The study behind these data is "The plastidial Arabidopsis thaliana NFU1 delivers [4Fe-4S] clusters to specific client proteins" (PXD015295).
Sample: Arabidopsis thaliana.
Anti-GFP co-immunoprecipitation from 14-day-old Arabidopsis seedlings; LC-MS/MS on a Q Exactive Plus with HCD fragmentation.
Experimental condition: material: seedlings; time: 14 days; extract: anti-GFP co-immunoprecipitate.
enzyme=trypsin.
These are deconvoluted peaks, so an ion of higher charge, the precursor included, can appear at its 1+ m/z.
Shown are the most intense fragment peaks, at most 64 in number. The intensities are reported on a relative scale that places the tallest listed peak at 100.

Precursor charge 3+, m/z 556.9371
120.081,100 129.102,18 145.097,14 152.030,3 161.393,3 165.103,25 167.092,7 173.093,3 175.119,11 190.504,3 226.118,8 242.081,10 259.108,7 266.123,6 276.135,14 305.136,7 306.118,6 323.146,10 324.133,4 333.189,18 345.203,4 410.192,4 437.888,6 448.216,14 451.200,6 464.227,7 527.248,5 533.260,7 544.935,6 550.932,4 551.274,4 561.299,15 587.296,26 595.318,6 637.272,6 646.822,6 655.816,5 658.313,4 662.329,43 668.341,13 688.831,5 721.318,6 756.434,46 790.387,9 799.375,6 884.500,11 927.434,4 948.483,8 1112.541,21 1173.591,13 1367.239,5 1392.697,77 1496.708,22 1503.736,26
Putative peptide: ATGEHPQGSDKLDSAR, 99%
Mods: none
Calculated monoisotopic mass: 1667.7863 Da
Precursor error: +1.9 ppm
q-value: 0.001
Protein match: Oleosin 18.5 kDa (At4g25140, P29525)
Location: 120-135
Species: Arabidopsis thaliana
Peptide ends: one end was not made by the enzyme
Annotated peaks:
145.10: a2
173.09: b2
175.12: y1
306.12: internal GEH-H2O
324.13: internal GEH
333.19: y3
345.20: y6++
448.22: y4
533.26: y15+++
550.93: prec-H2O+++
561.30: y5
587.30: y11++
646.82: y12-H2O++
655.82: y12++
721.32: b7
790.39: y15-H2O++
799.38: y15++
948.48: y9
1173.59: y11
1496.71: y14